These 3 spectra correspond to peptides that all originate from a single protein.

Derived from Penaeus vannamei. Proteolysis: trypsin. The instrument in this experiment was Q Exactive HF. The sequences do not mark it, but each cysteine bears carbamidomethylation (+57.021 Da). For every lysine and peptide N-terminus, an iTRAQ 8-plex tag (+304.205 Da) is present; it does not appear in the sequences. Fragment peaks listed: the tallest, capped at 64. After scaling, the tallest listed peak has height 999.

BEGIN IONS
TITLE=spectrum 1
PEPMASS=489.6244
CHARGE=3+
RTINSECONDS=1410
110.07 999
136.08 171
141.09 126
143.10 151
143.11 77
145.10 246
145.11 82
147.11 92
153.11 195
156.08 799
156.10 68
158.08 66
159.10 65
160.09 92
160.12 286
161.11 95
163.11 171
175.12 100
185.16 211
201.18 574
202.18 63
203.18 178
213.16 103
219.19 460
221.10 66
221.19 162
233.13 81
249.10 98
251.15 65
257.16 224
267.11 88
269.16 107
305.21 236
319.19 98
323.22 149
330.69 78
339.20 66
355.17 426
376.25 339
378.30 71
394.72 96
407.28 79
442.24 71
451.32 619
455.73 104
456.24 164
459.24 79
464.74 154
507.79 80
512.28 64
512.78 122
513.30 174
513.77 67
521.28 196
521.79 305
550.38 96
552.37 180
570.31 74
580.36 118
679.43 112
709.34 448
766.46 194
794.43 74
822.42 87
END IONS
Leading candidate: AHFQEVK, 98%
Ions assigned: {"y1 +K": 451.32, "y2 +V": 550.38, "y3 +E": 679.43, "b1 +A": 376.25, "b2 +H": 513.30, "b2^2": 257.16, "b3^2 +F": 330.69, "b4^2 +Q": 394.72, "b5^2 +E": 459.24, "imm(H)": 110.07, "tag ion": 305.21}

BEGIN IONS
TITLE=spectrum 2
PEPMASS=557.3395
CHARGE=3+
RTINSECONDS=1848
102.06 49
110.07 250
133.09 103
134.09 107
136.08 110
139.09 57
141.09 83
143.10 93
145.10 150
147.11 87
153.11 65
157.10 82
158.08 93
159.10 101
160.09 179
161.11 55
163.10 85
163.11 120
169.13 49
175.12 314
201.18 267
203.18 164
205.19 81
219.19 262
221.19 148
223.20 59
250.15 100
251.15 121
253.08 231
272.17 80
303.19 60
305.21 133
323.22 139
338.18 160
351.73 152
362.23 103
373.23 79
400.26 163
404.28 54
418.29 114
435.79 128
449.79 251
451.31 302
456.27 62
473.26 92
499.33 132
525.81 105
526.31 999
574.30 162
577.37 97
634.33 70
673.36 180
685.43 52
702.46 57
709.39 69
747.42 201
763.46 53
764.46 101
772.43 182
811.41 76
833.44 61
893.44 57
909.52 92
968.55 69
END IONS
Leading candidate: RLQPVVVGVNER, 99%
Ions assigned: {"y1 +R": 175.12, "y5": 574.30, "y6 +V": 673.36, "y7 +V": 772.43, "y9 +PV": 968.55, "b3 +RLQ": 702.46, "b3^2": 351.73, "b4^2 +P": 400.26, "b5^2 +V": 449.79, "b6^2 +V": 499.33, "b8^2 +VG": 577.37, "b3-NH3": 685.43, "imm(E)": 102.06}

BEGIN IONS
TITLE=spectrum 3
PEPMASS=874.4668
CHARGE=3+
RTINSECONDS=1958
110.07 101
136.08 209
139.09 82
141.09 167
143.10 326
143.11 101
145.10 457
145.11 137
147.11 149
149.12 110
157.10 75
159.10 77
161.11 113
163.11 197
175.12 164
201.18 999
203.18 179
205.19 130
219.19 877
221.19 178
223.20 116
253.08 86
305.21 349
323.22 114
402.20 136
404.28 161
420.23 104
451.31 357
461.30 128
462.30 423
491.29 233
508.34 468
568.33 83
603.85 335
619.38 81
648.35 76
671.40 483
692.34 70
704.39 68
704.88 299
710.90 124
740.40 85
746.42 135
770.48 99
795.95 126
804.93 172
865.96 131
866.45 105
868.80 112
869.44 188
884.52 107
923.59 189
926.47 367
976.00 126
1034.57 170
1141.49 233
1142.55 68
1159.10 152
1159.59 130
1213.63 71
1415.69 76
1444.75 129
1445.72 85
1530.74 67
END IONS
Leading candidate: WKPADSDAEENVYGK, 99%
Ions assigned: {"y1 +K": 451.31, "y2 +G": 508.34, "y3 +Y": 671.40, "y4 +V": 770.48, "y5 +N": 884.52, "y8 +AEE": 1213.63, "y10 +SD": 1415.69, "b1 +W": 491.29, "b2 +K": 923.59, "b2^2": 462.30, "b5^2 +PAD": 603.85, "b7^2 +SD": 704.88, "b8^2 +A": 740.40, "b9^2 +E": 804.93, "b10^2 +E": 869.44, "b11^2 +N": 926.47, "b12^2 +V": 976.00, "parent-NH3^3": 868.80, "imm(Y)": 136.08, "tag ion": 305.21}

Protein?
Putative titin isoform X4 (C7M84_016131, A0A423SNU7).